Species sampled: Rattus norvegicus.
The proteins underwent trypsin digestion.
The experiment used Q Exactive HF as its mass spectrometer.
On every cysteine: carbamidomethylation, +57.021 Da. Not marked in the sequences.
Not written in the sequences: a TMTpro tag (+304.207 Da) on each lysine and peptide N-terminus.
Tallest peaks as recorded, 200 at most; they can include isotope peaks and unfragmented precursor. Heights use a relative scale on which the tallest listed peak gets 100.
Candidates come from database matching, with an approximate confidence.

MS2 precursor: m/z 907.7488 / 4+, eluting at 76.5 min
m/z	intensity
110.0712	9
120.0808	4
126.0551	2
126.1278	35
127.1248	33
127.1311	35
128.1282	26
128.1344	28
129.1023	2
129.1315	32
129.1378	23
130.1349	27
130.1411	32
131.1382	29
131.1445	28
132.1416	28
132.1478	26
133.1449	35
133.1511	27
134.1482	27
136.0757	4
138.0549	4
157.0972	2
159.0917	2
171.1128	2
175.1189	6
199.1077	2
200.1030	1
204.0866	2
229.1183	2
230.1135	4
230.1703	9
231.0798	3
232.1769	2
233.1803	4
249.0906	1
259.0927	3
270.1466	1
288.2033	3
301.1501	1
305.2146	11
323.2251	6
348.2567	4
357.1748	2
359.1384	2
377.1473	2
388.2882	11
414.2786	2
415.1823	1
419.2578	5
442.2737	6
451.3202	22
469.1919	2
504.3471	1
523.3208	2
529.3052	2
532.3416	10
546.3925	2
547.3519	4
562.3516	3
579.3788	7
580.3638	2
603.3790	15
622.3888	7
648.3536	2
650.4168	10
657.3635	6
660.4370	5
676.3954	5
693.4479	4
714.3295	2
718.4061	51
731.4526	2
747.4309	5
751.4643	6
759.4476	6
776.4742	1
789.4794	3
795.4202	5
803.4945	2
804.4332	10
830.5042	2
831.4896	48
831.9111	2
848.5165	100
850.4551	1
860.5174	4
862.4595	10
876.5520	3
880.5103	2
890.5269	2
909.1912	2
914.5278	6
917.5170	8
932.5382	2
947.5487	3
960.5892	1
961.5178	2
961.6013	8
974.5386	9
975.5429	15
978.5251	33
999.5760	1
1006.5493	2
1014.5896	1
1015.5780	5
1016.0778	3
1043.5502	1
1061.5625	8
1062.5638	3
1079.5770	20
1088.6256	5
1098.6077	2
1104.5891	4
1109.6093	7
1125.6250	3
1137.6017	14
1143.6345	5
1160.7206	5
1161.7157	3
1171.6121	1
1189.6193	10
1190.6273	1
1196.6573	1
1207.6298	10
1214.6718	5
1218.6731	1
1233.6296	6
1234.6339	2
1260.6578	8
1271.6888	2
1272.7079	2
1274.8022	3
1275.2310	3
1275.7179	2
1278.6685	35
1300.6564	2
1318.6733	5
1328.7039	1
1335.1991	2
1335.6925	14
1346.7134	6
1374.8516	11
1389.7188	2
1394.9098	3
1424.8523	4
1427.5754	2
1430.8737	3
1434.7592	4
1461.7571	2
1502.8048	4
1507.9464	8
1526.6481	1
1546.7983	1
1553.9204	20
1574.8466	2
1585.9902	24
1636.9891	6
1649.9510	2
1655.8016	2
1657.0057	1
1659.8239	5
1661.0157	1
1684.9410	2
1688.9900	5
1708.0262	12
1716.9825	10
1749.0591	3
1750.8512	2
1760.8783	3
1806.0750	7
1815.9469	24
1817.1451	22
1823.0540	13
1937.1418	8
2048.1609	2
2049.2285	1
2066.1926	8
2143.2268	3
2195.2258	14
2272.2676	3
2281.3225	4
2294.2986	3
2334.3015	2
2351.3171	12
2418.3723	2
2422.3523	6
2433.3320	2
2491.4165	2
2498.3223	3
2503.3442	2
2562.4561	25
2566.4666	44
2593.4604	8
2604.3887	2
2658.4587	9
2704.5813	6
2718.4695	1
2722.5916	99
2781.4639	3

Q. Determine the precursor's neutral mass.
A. First m/z − 1.00728, then × 4: 3626.966 Da.

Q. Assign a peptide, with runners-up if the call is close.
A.
1. NIADLM(ox)TQAGVEELDAENKIPTAQK (prob. 99%)

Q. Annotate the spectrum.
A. 848.5165 y5, 718.4061 b4, 831.4896 b5, 127.1311 tag reporter, 1278.6685 b9, 133.1449 tag reporter, 126.1278 tag reporter, 978.5251 b6, 127.1248 tag reporter, 130.1411 tag reporter, 129.1315 tag reporter, 131.1382 tag reporter, 128.1344 tag reporter, 132.1416 tag reporter, 131.1445 tag reporter, 133.1511 tag reporter, 134.1482 tag reporter, 130.1349 tag reporter, 132.1478 tag reporter, 128.1282 tag reporter, 129.1378 tag reporter, 451.3202 y1, 1079.5770 b7, 603.3790 b3, 1335.6925 b10, 1823.0540 y11, 1708.0262 y10, 305.2146 intact tag, 650.4168 y3, 1189.6193 b8-H2O, 532.3416 b2, 1207.6298 b8, 961.6013 y6, 1260.6578 b9-H2O, 1507.9464 y8, 1061.5625 b7-H2O, 579.3788 y2, 751.4643 y4, 914.5278 b6-CH4SO, 1636.9891 y9, 419.2578 b1, 1214.6718 b9-CH4SO, 676.3954 internal ENK, 660.4370 internal NKI, 1015.5780 b7-CH4SO, 1318.6733 b10-NH3, 747.4309 internal AENK, 1143.6345 b8-CH4SO, 547.3519 internal NK, 1434.7592 b11, 230.1135 internal TQ, 789.4794 internal ENKI, 1062.5638 b7-H2O 13C, 562.3516 y2-NH3, 231.0798 internal M(ox)T-H2O, 259.0927 internal EE, 830.5042 y5-H2O, 129.1023 internal GV-CO, 803.4945 a5, 2048.1609 y13-NH3, 171.1128 internal PT-CO, 377.1473 internal M(ox)TQ, 229.1183 internal DL, 1271.6888 b10-CH4SO, 199.1077 internal PT, 546.3925 internal KI, 357.1748 internal AGVE, 359.1384 internal M(ox)TQ-H2O, 157.0972 internal GV, 200.1030 internal QA, 504.3471 a2, 1190.6273 b8-H2O 13C, 249.0906 internal M(ox)T, 415.1823 internal GVEE, 301.1501 internal TQA, 270.1466 internal PTA